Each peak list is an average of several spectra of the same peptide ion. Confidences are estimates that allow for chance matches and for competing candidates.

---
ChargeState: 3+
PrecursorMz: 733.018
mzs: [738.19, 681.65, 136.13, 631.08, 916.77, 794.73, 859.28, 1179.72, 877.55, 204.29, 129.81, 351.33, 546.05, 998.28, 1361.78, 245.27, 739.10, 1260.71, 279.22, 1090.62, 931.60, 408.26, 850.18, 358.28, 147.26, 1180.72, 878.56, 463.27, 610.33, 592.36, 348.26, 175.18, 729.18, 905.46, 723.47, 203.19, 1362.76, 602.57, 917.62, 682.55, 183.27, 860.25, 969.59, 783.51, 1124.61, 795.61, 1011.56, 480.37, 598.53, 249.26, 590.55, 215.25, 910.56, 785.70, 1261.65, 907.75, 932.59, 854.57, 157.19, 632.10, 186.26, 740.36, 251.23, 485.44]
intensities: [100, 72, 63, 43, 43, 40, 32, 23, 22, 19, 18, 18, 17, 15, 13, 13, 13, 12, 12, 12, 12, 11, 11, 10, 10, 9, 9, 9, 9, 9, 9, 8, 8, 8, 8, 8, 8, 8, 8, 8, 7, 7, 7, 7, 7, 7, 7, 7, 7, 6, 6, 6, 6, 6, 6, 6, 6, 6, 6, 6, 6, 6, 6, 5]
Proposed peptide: N(+0.98)SYDEILTGLGRPGGGEEFGK
Certainty: 0.99
Modified residues: deamidation on N1; Molecular formula: C95H145N25O35; Intensity explained: 69%; Bond coverage: 13 of 20; Order not fixed by the main ion series: N1-S2, G11-R12, P13-E17
What each peak is:
mz,ion
136.13,imm(Y)
147.26,y1
175.18,a2
203.19,b2
204.29,y2
348.26,b3-H2O
351.33,y3
463.27,b4-H2O
480.37,y4
546.05,y11++
592.36,y5-NH3 or b5-H2O
602.57,y12++
610.33,b5
631.08,y13++
681.65,y14++
729.18,b14-H2O++ or y15-H2O++
738.19,y15++ or b14++
794.73,y16++
850.18,y17-H2O++
859.28,y17++
877.55,y9
878.56,y9 isotope
907.75,y18-H2O++
916.77,y18++
998.28,y19++
1090.62,y11
1260.71,y13
1261.65,y13 isotope
1361.78,y14
1362.76,y14 isotope

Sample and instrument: Taxonomy: Zea mays. Peptides were fragmented with HCD. Fragment m/z values are accurate only to about 0.5.